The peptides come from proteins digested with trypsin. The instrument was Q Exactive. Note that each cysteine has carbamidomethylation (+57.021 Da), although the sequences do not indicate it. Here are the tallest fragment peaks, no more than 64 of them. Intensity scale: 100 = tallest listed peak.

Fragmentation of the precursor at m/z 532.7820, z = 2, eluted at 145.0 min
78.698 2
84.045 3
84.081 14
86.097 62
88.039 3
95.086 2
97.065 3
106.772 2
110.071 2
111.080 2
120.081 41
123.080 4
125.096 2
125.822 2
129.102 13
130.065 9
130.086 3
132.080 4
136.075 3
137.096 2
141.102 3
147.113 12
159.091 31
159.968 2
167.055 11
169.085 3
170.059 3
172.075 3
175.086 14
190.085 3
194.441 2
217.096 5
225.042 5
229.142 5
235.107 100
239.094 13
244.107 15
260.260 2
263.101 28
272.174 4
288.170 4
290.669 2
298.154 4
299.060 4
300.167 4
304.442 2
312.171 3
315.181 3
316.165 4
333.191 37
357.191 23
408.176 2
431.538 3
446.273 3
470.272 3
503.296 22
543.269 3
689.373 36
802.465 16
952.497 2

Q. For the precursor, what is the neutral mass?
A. 1063.549 Da [(m/z − 1.00728) × 2].

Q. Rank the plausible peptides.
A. DFIWGLWK - 0.99

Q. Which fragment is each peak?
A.
235.107	a2
86.097	imm L/I
120.081	imm F
333.191	y2
689.373	y5
159.091	imm W
263.101	b2
357.191	internal IWG
503.296	y4
802.465	y6
244.107	internal WG
84.081	imm K-NH3
129.102	y1-H2O
147.113	y1
272.174	internal IW-CO
300.167	internal IW
316.165	y2-NH3
88.039	a1
446.273	y3
543.269	internal WGLW
130.086	y1-NH3
315.181	y2-H2O
470.272	internal IWGL